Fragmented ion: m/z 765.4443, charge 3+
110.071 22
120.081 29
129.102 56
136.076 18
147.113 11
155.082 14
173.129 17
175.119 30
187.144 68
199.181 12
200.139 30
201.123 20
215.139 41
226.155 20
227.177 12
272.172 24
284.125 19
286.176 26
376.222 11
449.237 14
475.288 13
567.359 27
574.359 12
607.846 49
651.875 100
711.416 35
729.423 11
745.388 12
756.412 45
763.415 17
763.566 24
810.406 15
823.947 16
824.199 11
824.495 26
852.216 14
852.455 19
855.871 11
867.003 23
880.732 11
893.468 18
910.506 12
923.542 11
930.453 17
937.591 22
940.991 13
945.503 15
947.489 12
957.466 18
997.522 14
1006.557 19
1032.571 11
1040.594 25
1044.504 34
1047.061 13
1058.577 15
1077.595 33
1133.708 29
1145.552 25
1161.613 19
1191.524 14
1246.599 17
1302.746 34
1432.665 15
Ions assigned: {"147.11": "y(1)", "376.22": "y(3)", "475.29": "y(4)", "574.36": "y(5)", "711.42": "y(6)", "824.50": "y(7)", "937.59": "y(8)", "1133.71": "y(10)", "567.36": "y(10)++", "867.00": "y(15)++", "923.54": "y(16)++", "1040.59": "y(18)++", "215.14": "b(2)", "286.18": "b(3)", "449.24": "b(4)", "1032.57": "b(9)", "1161.61": "b(10)", "910.51": "b(16)++", "129.10": "y(1)-H2O", "187.14": "a(2)", "110.07": "Imm-H", "136.08": "Imm-Y"}
Rank 1: TLAYIKDLNEPVILHVVTQK (almost certain, 99%)
Modified residues: none
Theoretical neutral mass: 2293.3046 Da
Precursor error: +2.8 ppm
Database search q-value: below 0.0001
Protein: 1-deoxy-D-xylulose-5-phosphate synthase (dxs, B2UMV1)
Organism: Akkermansia muciniphila
Observed mass: 2293.311 Da

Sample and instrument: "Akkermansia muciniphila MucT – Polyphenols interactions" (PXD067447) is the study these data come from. The analysed material came from Akkermansia muciniphila ATCC BAA-835. Cleavage enzyme: trypsin. Instrument and fragmentation method: Orbitrap Exploris 480, HCD.